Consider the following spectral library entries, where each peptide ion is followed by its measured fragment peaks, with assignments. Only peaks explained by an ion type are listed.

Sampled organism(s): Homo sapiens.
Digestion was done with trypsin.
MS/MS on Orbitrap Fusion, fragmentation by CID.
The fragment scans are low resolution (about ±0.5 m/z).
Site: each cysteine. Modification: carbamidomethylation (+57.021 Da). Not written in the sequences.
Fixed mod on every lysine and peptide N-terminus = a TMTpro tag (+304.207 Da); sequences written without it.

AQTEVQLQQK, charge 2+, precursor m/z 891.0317
BEGIN PEAKS
348.29, 75 <a1>
376.23, 221 <b1>
451.34, 362 <y1>
476.37, 39 <a2>
504.31, 270 <b2>
505.18, 32 <b2 13C>
561.40, 78 <y2-18>
562.42, 185 <y2-17>
579.46, 348 <y2>
580.33, 72 <y2 13C>
605.48, 171 <b3>
689.52, 127 <y3-18>
690.42, 244 <y3-17>
691.28, 52 <y3-17 13C>
706.43, 96 <a4>
707.46, 434 <y3>
708.45, 53 <y3 13C>
734.49, 605 <b4>
735.35, 90 <b4 13C>
805.52, 67 <a5>
820.58, 494 <y4>
821.59, 88 <y4 13C>
833.49, 604 <b5>
834.50, 139 <b5 13C>
882.31, 999 <prec-18(2+)>
931.65, 172 <y5-17>
948.64, 487 <y5>
949.62, 74 <y5 13C>
961.67, 661 <b6>
962.56, 68 <b6 13C>
1030.69, 57 <y6-17>
1031.83, 33 <y6-17 13C>
1046.70, 55 <a7>
1047.70, 429 <y6>
1048.60, 98 <y6 13C>
1074.69, 518 <b7>
1075.74, 122 <b7 13C>
1158.80, 55 <y7-18>
1176.73, 276 <y7>
1177.65, 43 <y7 13C>
1202.74, 639 <b8>
1203.75, 188 <b8 13C>
1277.86, 232 <y8>
1278.80, 75 <y8 13C>
1313.88, 31 <b9-17>
1330.82, 443 <b9>
1331.84, 85 <b9 13C>
1387.81, 54 <y9-18>
1388.79, 102 <y9-17>
1389.88, 41 <y9-17 13C>
1405.89, 285 <y9>
1406.87, 85 <y9 13C>
END PEAKS
How sure: 99%

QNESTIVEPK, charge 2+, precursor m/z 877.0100
BEGIN PEAKS
451.37, 110 <y1>
548.44, 999 <y2>
549.41, 142 <y2 13C>
659.44, 230 <y3-18 or b3-17>
676.42, 161 <b3>
677.44, 236 <y3>
758.41, 38 <y4-18>
763.37, 64 <b4>
776.51, 215 <y4>
777.58, 60 <y4 13C>
864.55, 205 <b5>
865.43, 86 <b5 13C>
867.78, 226 <prec-18(2+)>
889.62, 47 <y5>
959.57, 107 <b6-18>
977.57, 308 <b6>
978.54, 65 <b6 13C>
990.67, 34 <y6>
1060.68, 38 <y7-17>
1076.59, 502 <b7>
1205.65, 992 <b8>
1206.72, 363 <y8>
1320.69, 56 <y9>
END PEAKS
How sure: 99%

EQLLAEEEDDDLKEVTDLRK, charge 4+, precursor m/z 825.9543
BEGIN PEAKS
360.80, 516 <y3(2+)>
451.28, 278 <y1>
562.34, 103 <b2>
609.09, 363 <y10(3+)>
675.49, 179 <b3>
720.48, 166 <y3>
772.16, 207 <y14(3+)>
788.50, 128 <b4>
817.52, 215 <y4-18>
859.59, 124 <b5>
913.28, 204 <y10(2+)>
1291.37, 999 <b17(2+)>
END PEAKS
How sure: 99%